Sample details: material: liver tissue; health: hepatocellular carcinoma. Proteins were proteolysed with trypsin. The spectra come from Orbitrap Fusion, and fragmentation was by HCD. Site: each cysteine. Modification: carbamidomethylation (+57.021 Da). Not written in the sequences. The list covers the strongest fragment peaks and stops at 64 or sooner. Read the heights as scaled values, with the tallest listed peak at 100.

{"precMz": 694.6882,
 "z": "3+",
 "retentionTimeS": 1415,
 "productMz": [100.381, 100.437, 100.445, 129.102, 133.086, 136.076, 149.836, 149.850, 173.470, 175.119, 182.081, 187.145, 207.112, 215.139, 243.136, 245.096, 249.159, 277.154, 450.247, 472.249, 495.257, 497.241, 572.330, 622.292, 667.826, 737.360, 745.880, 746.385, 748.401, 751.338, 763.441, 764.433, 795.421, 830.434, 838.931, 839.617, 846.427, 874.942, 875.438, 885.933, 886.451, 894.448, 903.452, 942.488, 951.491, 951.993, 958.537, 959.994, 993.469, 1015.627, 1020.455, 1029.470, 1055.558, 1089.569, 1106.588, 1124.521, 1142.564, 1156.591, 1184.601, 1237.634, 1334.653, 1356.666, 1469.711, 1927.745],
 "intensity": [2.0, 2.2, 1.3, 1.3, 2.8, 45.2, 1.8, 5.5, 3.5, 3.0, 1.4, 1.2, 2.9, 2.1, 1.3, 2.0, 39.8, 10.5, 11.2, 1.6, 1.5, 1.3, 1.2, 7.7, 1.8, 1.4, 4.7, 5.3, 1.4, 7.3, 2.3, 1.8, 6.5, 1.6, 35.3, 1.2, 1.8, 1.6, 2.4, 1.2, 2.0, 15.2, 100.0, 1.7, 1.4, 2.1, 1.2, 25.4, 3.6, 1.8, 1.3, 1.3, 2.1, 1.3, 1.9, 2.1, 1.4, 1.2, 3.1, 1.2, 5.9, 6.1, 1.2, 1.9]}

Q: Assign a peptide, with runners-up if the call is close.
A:
  YLESVRPLMK(+114.04)EGDFQR (99%)

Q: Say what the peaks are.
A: 136.076 (imm. Y) | 175.119 (y1+) | 215.139 (internal LE-CO) | 243.136 (internal LE) | 249.159 (a2+) | 277.154 (b2+) | 450.247 (y3+) | 472.249 (internal ESVR) | 497.241 (y7++) | 622.292 (y5+) | 667.826 (y10++) | 737.360 (y11-NH3++) | 745.880 (y11++) | 746.385 (y11++ 13C) | 748.401 (b6+) | 751.338 (y6+) | 795.421 (y12++) | 838.931 (y13++) | 894.448 (y14-H2O++) | 903.452 (y14++) | 951.491 (y15-NH3++) | 951.993 (y15-NH3++ 13C) | 958.537 (b8+) | 959.994 (y15++) | 993.469 (y7+) | 1089.569 (b9+) | 1124.521 (y8+) | 1334.653 (y10+)

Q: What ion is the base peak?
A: m/z 903.452 is y14++: the last 14 residues (ESVRPLMKEGDFQR), charge 2+.

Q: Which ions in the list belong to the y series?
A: y1, y3, y5, y6, y7, y8, y10, y11, y12, y13, y14 and y15.

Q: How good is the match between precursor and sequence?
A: Since the calculated m/z is 694.6861, the error works out to +3.1 ppm.

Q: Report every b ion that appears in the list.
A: b2, b6, b8 and b9.